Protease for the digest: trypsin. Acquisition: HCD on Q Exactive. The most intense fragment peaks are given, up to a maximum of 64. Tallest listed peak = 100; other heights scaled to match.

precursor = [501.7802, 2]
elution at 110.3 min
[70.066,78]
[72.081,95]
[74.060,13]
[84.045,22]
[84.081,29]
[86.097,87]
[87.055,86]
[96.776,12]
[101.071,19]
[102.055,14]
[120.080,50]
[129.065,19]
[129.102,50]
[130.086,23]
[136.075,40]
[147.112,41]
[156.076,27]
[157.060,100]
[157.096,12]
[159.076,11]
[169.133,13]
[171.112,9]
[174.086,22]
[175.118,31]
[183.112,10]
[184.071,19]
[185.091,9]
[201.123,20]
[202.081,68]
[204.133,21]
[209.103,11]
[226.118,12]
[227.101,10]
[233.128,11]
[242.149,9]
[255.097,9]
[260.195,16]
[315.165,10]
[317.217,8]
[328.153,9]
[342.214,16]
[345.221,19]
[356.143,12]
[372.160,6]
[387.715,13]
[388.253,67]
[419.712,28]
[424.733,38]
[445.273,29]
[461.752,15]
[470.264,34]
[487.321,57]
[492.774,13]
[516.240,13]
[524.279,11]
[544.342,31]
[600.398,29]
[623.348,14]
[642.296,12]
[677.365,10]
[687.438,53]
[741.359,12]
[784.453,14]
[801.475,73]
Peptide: [+57.0215]-GSNSLVGALK - leaning
Neutral mass: 1001.546 Da
What each peak is:
147.11,y1
260.20,y2
388.25,y4
487.32,y5
687.44,y7
801.48,y8
202.08,b2
516.24,b5
129.10,y1-H2O
130.09,y1-NH3
784.45,y8-NH3
184.07,b2-H2O
87.06,a1
174.09,a2
492.77,p-H2O^2
101.07,internal GA-CO
129.07,internal GA
157.10,internal VG
183.11,internal SL-H2O
201.12,internal SL
242.15,internal GAL
315.17,internal NSL
72.08,imm V
84.08,imm K-NH3
86.10,imm L/I